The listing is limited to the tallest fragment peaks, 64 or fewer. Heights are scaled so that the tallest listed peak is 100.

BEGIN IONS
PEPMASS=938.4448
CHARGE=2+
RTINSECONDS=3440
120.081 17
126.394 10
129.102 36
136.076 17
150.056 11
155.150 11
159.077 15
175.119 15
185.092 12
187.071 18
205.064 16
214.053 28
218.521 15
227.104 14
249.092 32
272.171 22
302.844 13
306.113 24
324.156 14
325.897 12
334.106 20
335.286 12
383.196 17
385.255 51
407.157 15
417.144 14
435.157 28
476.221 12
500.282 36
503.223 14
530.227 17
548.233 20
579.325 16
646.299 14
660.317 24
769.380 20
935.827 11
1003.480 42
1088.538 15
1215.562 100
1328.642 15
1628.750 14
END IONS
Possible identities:
- TM[Oxidation]GELLPDSFGPDDLPR: very strong, 99%
Modifications: oxidation on M2 | Chemical formula: C81H126N20O29S | Precursor mass error: +1.6 ppm | Backbone bonds with an ion: 11 of 16 | Neutral mass: 1874.875 Da | Order not fixed by the main ion series: T1-M2, P7-D8, S9-F10, G11-D13
Peak identities: 120.081 = immonium F; 159.077 = int GE-CO; 175.119 = y1; 185.092 = b2-CH4SO; 187.071 = int GE; 205.064 = int M[Oxidation]G; 249.092 = b2; 272.171 = y2; 306.113 = b3; 334.106 = int M[Oxidation]GE; 385.255 = y3; 407.157 = a4; 417.144 = b4-H2O; 435.157 = b4; 500.282 = y4; 530.227 = b5-H2O; 548.233 = b5; 769.380 = y7; 1003.480 = y9; 1215.562 = y11; 1328.642 = y12

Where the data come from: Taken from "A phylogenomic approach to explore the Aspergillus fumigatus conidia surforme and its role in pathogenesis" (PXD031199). Conditions of this sample: material: conidial surface peptides (trypsin shaving); medium: potato dextrose agar. The peptides result from digestion with trypsin. Instrument: Q Exactive HF.